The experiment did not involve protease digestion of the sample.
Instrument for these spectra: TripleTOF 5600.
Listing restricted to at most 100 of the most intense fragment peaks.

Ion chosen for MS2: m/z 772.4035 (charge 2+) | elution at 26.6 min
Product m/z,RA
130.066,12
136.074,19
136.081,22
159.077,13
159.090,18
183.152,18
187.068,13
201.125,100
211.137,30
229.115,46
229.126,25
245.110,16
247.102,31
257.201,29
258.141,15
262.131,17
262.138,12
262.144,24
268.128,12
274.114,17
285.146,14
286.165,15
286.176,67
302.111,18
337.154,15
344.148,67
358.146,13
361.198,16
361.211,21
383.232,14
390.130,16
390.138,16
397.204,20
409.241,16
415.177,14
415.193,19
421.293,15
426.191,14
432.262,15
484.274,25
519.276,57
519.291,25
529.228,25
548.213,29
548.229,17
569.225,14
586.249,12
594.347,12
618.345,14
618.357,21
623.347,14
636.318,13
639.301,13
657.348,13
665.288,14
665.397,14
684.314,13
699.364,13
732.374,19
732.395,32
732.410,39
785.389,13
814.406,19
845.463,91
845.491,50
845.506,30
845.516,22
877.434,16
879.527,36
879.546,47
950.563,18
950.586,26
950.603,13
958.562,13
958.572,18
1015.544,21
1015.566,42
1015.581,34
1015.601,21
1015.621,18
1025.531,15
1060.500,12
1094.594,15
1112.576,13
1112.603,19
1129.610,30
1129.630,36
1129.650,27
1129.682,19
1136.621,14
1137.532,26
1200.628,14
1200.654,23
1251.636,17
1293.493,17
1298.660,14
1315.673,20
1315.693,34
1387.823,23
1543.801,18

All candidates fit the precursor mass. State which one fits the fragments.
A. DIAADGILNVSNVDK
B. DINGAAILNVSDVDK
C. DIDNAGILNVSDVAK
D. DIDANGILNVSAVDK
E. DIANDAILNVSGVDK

Best fit: D

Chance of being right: 99%
Annotated peaks:
mz,ion
201.125,a2
845.463,y8
344.148,b3
519.276,y5
229.115,b2
1129.630,y11
1015.581,y10
1315.693,y13
732.395,y7
529.228,b5
1200.654,y12
361.211,y3
1112.603,y11-NH3
1543.801,precursor
245.110,y2-NH3
1025.531,b10
618.345,y6
415.177,b4
1298.660,y13-NH3
569.225,b6-NH3
1112.576,b11
958.562,y9
586.249,b6
262.138,y2